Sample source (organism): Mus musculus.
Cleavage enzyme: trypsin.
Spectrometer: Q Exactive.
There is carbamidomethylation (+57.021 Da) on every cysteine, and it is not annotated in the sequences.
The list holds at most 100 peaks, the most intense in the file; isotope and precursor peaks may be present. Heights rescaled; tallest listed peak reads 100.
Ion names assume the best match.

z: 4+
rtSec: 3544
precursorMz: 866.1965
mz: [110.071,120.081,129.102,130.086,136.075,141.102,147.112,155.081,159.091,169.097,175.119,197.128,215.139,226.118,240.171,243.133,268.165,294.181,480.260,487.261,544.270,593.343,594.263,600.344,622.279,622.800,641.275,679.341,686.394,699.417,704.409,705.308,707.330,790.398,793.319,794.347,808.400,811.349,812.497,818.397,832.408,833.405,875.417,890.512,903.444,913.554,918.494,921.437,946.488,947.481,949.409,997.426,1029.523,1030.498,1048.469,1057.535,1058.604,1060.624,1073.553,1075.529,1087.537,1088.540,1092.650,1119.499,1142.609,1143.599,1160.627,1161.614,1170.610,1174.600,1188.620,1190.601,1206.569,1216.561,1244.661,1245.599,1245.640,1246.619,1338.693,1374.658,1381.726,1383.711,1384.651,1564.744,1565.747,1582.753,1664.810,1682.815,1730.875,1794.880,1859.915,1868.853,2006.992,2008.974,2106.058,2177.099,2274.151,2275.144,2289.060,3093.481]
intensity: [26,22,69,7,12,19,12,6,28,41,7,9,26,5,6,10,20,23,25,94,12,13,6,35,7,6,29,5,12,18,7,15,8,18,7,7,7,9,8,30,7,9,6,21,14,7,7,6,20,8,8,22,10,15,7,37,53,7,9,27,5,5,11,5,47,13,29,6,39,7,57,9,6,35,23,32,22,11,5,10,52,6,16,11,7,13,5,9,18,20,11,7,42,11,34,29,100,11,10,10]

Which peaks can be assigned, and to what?
H immonium	110.07
F immonium	120.08
y1-H2O	129.10
y1-NH3	130.09
Y immonium	136.08
int PA-CO	141.10
y1	147.11
int GP	155.08
W immonium	159.09
int PA	169.10
int PV	197.13
a2	215.14
b2	243.13
int PGI	268.17
y2	294.18
y3	480.26
y4	593.34
b6-H2O	686.39
b6	704.41
y7	890.51
b8-H2O	903.44
b10-H2O	1057.54
y9	1058.60
b10	1075.53
a11	1160.63
b11-H2O	1170.61
b11	1188.62
y11	1244.66
b13-H2O	1338.69
y12	1381.73
y15	1730.88
y16	1859.92
y17	2006.99
y18	2106.06
y19	2177.10
y20	2274.15
y20 M+1	2275.14

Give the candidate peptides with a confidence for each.
ELKPVHCGPGIPAVFEYSVHGEPAPTVLWFK (near certain)

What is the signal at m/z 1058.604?
m/z 1058.604 represents y9, namely the last 9 residues (PAPTVLWFK), charge 1+.